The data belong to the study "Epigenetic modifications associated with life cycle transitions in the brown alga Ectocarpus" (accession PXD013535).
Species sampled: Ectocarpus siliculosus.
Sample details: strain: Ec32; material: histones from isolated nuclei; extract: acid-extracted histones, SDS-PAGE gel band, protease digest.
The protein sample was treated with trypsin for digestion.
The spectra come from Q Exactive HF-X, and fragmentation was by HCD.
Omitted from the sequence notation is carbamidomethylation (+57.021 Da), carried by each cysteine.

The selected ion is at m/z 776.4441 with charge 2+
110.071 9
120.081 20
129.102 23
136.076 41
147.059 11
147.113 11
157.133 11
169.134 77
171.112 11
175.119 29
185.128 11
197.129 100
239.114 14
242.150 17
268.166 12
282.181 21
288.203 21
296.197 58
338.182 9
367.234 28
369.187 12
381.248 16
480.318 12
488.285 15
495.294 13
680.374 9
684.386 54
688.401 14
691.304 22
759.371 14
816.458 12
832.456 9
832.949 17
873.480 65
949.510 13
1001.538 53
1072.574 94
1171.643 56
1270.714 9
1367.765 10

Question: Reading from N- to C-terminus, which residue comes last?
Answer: Arginine, symbol R.

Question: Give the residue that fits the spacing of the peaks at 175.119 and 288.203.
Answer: Spacing 113.084 -> leucine or isoleucine (L/I), residue mass 113.084.

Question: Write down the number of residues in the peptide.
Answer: The peptide is 15 residues long.

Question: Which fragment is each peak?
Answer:
175.12: y1
288.20: y2
488.29: y4
688.40: y6
816.46: y7
873.48: y8
1001.54: y9
1072.57: y10
1171.64: y11
1270.71: y12
1367.77: y13
684.39: y13 2+
185.13: b2
282.18: b3
381.25: b4
480.32: b5
157.13: a2
169.13: internal PV-CO
171.11: internal VA
197.13: internal PV
268.17: internal APV
296.20: internal PVV
367.23: internal APVV
495.29: internal PVVAQ

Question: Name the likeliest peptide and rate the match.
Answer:
#1 LAPVVAQGQTVAELR - firm

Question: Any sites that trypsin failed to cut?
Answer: None were missed.

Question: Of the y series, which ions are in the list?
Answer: y1, y2, y4, y6, y7, y8, y9, y10, y11, y12 and y13.

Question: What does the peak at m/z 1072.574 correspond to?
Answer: The signal at m/z 1072.574 corresponds to y10, namely the last 10 residues (AQGQTVAELR), charge 1+.